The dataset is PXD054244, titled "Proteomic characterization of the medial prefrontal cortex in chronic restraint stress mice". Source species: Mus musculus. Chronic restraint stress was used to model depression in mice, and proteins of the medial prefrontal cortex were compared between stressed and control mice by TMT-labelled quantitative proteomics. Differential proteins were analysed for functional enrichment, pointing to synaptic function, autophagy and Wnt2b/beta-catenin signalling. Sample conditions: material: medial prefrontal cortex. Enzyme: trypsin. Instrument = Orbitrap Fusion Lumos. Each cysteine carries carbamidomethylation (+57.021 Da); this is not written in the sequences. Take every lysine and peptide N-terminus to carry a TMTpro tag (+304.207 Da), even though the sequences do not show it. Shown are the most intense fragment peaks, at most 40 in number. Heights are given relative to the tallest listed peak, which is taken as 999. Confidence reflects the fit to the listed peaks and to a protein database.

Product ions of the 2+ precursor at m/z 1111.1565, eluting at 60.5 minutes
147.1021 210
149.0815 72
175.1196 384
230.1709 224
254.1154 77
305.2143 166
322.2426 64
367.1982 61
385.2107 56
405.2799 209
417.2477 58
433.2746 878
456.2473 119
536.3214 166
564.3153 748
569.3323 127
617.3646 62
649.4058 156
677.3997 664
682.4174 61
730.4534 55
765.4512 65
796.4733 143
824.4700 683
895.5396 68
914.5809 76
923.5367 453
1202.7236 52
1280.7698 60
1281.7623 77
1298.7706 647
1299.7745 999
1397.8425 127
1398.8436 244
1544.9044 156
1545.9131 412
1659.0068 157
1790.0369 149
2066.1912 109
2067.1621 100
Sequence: QMIFVPSSIALLTVLER 99%
Modified residues: only the fixed ones; Molecular formula: C96[13C]7H174N22[15N]2O27S; Calculated monoisotopic mass: 2220.2877 Da; Precursor mass error: +4.9 ppm; Bond coverage: 9 of 16; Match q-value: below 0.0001; Protein match: Estradiol 17-beta-dehydrogenase 11 (Hsd17b11, Q9EQ06); Organism: Mus musculus; Neutral mass: 2220.298 Da; Stretches of unproven order: P6-L11, T13-V14, L15-E16
Ion assignments: y1 (175.1196); tag ion (305.2143); internal-PSSI (385.2107); a1 (405.2799); y3 (417.2477); b1 (433.2746); internal-PSSIA (456.2473); a2 (536.3214); b2 (564.3153); internal-PSSIAL (569.3323); y5 (617.3646); a3 (649.4058); b3 (677.3997); y6 (730.4534); a4 (796.4733); b4 (824.4700); a5 (895.5396); b5 (923.5367); y12-H2O (1280.7698); y12-H2O M+1 (1281.7623); y12 (1298.7706); y12 M+1 (1299.7745); y13 (1397.8425); y14 (1544.9044)